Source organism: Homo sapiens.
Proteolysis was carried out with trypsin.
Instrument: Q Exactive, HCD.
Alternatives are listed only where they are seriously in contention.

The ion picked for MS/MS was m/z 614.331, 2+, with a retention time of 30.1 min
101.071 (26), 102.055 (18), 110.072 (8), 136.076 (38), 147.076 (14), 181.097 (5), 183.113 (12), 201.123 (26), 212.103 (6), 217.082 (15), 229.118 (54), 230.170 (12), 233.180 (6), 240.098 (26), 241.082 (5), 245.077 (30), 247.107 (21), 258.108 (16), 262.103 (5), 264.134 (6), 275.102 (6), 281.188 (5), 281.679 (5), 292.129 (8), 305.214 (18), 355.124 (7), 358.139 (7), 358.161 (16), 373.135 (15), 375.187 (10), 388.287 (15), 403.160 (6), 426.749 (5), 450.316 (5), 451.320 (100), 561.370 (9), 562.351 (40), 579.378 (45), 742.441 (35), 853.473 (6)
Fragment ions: 101.071 Imm-Q; 102.055 Imm-E; 136.076 Imm-Y; 201.123 a2; 217.082 DE-CO internal; 229.118 b2; 240.098 EQ-H2O internal; 245.077 DE internal; 258.108 EQ internal; 264.134 QY-CO internal; 292.129 QY internal; 305.214 intact tag; 355.124 DEQ-H2O internal; 358.161 b3; 373.135 DEQ internal; 451.320 y1; 561.370 y2-H2O; 562.351 y2-NH3; 579.378 y2; 742.441 y3; 853.473 y4-NH3
Best hit: LDEQYQK(+304.21)
Reliability: very strong
Lower-ranked matches: none
Intensity explained: 78%
Backbone bonds with an ion: 5 of 6
Source protein: Prefoldin subunit 3 (VBP1, P61758)
Location: 53-59
Organism: Homo sapiens
Observed mass: 1226.647 Da
Residues the ladder does not order: L1-D2